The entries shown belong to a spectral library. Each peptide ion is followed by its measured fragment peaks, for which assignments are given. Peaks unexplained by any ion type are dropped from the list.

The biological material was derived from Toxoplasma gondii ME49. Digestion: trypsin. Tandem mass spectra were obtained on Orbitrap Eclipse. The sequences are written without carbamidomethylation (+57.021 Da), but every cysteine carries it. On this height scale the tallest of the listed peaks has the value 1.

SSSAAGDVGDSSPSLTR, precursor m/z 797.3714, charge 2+
143.08/0.02 "internal AA"
147.08/0.03 "a2"
157.06/0.03 "b2-H2O"
159.08/0.05 "internal SA"
175.07/0.05 "b2"
175.12/0.06 "y1"
212.10/0.02 "internal SAA-H2O"
228.10/0.03 "internal SSA-H2O"
230.11/0.04 "internal SAA"
244.09/0.25 "b3-H2O"
246.11/0.02 "internal SSA"
262.10/0.03 "b3"
272.13/0.02 "internal GDV"
276.17/0.04 "y2"
287.14/0.04 "internal SAAG"
315.13/0.19 "b4-H2O"
317.15/0.02 "internal SSAA"
333.14/0.06 "b4"
343.16/0.02 "internal AGDV"
359.16/0.03 "internal VGDS"
376.18/0.03 "a5"
386.17/0.06 "b5-H2O"
389.25/0.02 "y3"
404.18/0.04 "b5"
443.19/0.02 "b6-H2O"
476.29/0.02 "y4"
556.31/0.03 "y5-NH3"
558.22/0.02 "b7-H2O"
573.34/0.18 "y5"
576.23/0.05 "b7"
657.28/0.02 "b8-H2O"
660.37/0.09 "y6"
747.40/0.40 "y7"
788.86/0.02 "parent-NH3 2+"
844.42/0.02 "y8-H2O"
862.43/0.14 "y8"
901.44/0.04 "y9-H2O"
919.45/1.00 "y9"
1018.52/0.46 "y10"
1133.55/0.20 "y11"
1172.56/0.02 "y12-H2O"
1190.57/0.75 "y12"
1243.59/0.02 "y13-H2O"
1261.60/0.35 "y13"
1332.64/0.05 "y14"
1419.67/0.03 "y15"
How sure: 99%